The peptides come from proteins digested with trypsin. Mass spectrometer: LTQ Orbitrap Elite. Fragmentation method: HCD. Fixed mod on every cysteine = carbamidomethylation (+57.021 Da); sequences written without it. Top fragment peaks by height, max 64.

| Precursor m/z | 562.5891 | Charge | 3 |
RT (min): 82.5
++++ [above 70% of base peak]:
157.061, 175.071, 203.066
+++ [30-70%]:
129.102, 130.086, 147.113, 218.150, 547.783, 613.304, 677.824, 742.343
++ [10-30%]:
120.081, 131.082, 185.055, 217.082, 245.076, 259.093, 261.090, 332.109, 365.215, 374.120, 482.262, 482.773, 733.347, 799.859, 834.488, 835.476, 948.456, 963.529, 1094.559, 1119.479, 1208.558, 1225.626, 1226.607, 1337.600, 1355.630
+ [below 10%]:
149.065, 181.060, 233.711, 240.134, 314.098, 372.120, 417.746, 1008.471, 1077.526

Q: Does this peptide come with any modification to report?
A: No modifications to list.

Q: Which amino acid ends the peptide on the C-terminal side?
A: It is lysine (K).

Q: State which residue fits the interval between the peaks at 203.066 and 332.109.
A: The peaks are 129.043 apart, matching glutamate (E) with residue mass 129.043.

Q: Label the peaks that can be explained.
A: 147.113 = y1+ +K; 218.150 = y2+ +A; 365.215 = y3+ +F; 834.488 = y7+; 417.746 = y7++; 963.529 = y8+ +E; 482.262 = y8++; 1094.559 = y9+ +M; 547.783 = y9++; 1225.626 = y10+ +M; 613.304 = y10++; 677.824 = y11++ +E; 742.343 = y12++ +E; 799.859 = y13++ +D; 203.066 = b2+ +SD; 332.109 = b3+ +E; 129.102 = y1-H2O+; 130.086 = y1-NH3+; 1077.526 = y9-NH3+; 1208.558 = y10-NH3+; 1337.600 = y11-NH3+; 733.347 = y12-H2O++; 185.055 = b2-H2O+; 314.098 = b3-H2O+; 175.071 = a2+; 217.082 = internal-DE-CO; 245.076 = internal-DE; 259.093 = internal-EE; 261.090 = internal-EM; 374.120 = internal-DEE; 120.081 = imm F

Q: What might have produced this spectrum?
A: SDEEMMELREAFAK
Reliability: 0.99
Alternative assignments: none

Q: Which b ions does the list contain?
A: b2 and b3.

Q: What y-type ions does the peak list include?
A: y1, y2, y3, y7, y8, y9, y10, y11, y12 and y13.

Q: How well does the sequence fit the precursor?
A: Error +1.1 ppm vs. calculated m/z 562.5885.

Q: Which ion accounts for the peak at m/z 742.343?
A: Ion y12++ is the peak at m/z 742.343: the last 12 residues (EEMMELREAFAK), charge 2+.